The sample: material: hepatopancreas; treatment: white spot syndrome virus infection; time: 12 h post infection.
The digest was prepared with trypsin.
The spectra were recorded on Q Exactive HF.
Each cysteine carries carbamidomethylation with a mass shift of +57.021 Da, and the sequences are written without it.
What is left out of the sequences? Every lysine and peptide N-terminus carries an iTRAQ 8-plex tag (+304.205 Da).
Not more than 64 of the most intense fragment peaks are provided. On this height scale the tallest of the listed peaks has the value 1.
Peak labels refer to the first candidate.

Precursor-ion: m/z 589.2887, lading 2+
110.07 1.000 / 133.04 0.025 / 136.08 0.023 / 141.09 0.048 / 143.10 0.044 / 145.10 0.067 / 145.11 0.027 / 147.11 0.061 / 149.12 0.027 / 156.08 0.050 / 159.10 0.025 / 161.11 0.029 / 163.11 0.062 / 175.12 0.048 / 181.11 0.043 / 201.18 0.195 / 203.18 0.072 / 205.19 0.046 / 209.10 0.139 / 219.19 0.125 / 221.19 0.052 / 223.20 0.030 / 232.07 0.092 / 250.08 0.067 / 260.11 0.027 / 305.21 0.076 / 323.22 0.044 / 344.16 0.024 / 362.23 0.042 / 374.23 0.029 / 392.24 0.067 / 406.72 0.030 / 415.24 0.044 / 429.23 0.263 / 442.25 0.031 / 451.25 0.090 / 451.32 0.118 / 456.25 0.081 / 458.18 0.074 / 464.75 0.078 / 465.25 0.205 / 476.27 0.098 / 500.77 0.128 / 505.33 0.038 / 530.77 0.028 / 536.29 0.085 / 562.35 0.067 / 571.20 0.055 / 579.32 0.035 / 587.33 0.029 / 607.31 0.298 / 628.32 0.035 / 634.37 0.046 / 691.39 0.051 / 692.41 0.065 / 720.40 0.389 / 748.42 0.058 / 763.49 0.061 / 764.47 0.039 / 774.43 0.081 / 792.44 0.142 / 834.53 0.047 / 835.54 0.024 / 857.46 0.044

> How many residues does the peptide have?
Peptide length = 8 residues.

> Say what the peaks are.
110.07 Imm-H, 720.40 b_4, 607.31 b_3, 429.23 b_5++, 209.10 HA internal, 476.27 b_2, 232.07 y_2-H2O, 464.75 b_6++, 305.21 tag ion, 458.18 y_4, 250.08 y_2, 857.46 b_5, 181.11 HA-CO internal, 362.23 b_1, 579.32 a_3, 133.04 Imm-C(cam)

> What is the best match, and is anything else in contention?
GNMIHACA (0.95)

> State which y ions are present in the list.
y2 and y4.

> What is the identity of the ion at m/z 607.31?
The ion observed at m/z 607.31 is b_3. It represents the first 3 residues (GNM), charge 1+.

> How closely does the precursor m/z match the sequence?
Compared with the calculated m/z (589.2916), the error amounts to -4.9 ppm.

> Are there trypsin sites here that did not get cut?
No, none.